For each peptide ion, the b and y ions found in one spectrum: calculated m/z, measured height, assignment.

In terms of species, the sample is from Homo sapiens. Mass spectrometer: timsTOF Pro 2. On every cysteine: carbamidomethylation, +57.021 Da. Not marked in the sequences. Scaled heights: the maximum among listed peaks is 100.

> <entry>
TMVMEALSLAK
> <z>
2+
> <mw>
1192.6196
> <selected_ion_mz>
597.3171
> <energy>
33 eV
  peak_mz   rel_int       Ion
-----------------------------
 233.0954        54        b2
 332.1638        58        b3
 418.2660        71        y4
 463.2043        29        b4
 531.3501        64        y5
 592.2469        35        b5
 602.3872        28        y6
 663.2841        20        b6
 731.4298        41        y7
 862.4703       100        y8
 863.4001        20        b8
 961.5387        42        y9
END

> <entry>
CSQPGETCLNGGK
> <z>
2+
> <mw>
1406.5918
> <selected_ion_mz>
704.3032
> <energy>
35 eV
  peak_mz   rel_int       Ion
-----------------------------
 375.1987        61        y4
 376.1285        58        b3
 488.2827        87        y5
 878.4036       100        y8
 935.4251        92        y9
1032.4779        76       y10
END

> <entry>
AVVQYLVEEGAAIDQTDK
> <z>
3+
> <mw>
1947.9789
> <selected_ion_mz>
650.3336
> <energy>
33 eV
  peak_mz   rel_int       Ion
-----------------------------
 360.1821        66      y6²⁺
 363.1874        53        y3
 491.2460        49        y4
 606.2729        57        y5
 638.3068       100     y12²⁺
 674.3872        50        b6
 719.3570        63        y6
 773.4556        55        b7
 790.3941        40        y7
 840.4098        82     y15²⁺
 861.4312        44        y8
 902.4982        36        b8
 918.4527        60        y9
1088.5623        56       b10
END

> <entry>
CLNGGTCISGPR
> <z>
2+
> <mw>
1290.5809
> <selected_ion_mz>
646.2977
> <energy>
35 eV
  peak_mz   rel_int       Ion
-----------------------------
 274.1220       100        b2
 329.1932        51        y3
 388.1649        28        b3
 416.2252        32        y4
 529.3093        43        y5
 689.3399         6        y6
 763.2862        20        b7
 790.3876        22        y7
 847.4091        27        y8
 904.4305        31        y9
 963.4023        22        b9
1018.4734        66       y10
1131.5575        26       y11
END

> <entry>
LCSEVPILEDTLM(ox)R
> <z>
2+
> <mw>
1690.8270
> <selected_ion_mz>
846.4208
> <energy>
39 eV
  peak_mz   rel_int       Ion
-----------------------------
 274.1220        34        b2
 490.1966        72        b4
 536.2861        26        y4
 589.2650       100        b5
 651.3130        55        y5
 780.3557        40        y6
 912.4859        46        b8
1006.5237        29        y8
1103.5765        65        y9
1202.6449        47       y10
1257.6031        44       b11
END

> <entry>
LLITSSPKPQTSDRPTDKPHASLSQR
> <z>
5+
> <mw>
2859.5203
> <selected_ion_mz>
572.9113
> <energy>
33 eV
  peak_mz   rel_int       Ion
-----------------------------
 227.1754        38        b2
 303.1775        61        y2
 340.2595        38        b3
 399.7145        47      y7²⁺
 503.2936        31        y4
 512.2883        55      y9²⁺
 569.8018        44     y10²⁺
 590.3256        38        y5
 661.3628        46        y6
 684.8721        60     b13²⁺
 746.9026        49     y13²⁺
 798.4217        36        y7
 847.9321        33     y15²⁺
 895.4744        43        y8
 898.4559        66     y16²⁺
1011.0116       100     y18²⁺
1023.5694        42        y9
1075.0591        75     y19²⁺
1123.5854        38     y20²⁺
1343.7115        16     b25²⁺
END

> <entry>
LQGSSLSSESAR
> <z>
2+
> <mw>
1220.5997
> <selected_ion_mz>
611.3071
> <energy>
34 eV
  peak_mz   rel_int       Ion
-----------------------------
 242.1499        53        b2
 246.1561        44        y2
 333.1881        85        y3
 462.2307         5        y4
 549.2627        35        y5
 636.2947        47        y6
 749.3788        25        y7
 760.3835        21        b8
 836.4108        27        y8
 923.4429        77        y9
 980.4644       100       y10
1108.5229        25       y11
END